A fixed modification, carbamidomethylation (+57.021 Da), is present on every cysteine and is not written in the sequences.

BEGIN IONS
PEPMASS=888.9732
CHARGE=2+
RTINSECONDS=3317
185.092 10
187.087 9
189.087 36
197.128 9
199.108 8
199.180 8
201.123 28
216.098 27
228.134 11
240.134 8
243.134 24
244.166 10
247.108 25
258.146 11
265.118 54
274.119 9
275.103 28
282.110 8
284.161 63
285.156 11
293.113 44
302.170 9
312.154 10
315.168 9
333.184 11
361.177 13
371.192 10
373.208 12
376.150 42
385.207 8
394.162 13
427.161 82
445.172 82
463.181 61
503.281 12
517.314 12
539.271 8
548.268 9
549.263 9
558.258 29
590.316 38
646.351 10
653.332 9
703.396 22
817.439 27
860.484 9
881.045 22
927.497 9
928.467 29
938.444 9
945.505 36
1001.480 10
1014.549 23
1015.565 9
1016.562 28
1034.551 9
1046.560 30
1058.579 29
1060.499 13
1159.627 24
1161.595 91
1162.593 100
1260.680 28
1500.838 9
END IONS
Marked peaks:
b2	189.087
y2-H2O	258.146
b3-H2O	284.161
b3	302.170
int(NLS)	315.168
b4-H2O	371.192
y4	503.281
y5	590.316
y6	703.396
y7	817.439
y8-H2O	927.497
y8-NH3	928.467
y8	945.505
y9	1058.579
y10	1159.627
y11	1260.680
Proposed peptides:
* TSISQTTLQNLSNLEK (secure)
PTMs: none; Calculated mass: 1775.9265 Da; Error: +3.0 ppm; Measured neutral mass: 1775.932 Da; Cleavage: one end was not made by the enzyme

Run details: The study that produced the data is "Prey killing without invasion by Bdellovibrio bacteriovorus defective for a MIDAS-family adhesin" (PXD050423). Proteomics of empty E. coli prey bdelloplasts left after predation by a Bdellovibrio bacteriovorus mutant lacking the MIDAS adhesin gene bd0875. The aim was to show that predator proteins secreted during failed invasion remain in the dead prey. A single enriched sample was analysed. Recorded for this sample: organism: Escherichia coli prey with Bdellovibrio bacteriovorus predator; strain: B. bacteriovorus HD100 Δbd0875 on E. coli S17-1; material: empty bdelloplasts enriched by Percoll gradient; genotype: predator deletion of bd0875 (MIDAS adhesin). Digestion enzyme: trypsin. Setup: Q Exactive, HCD.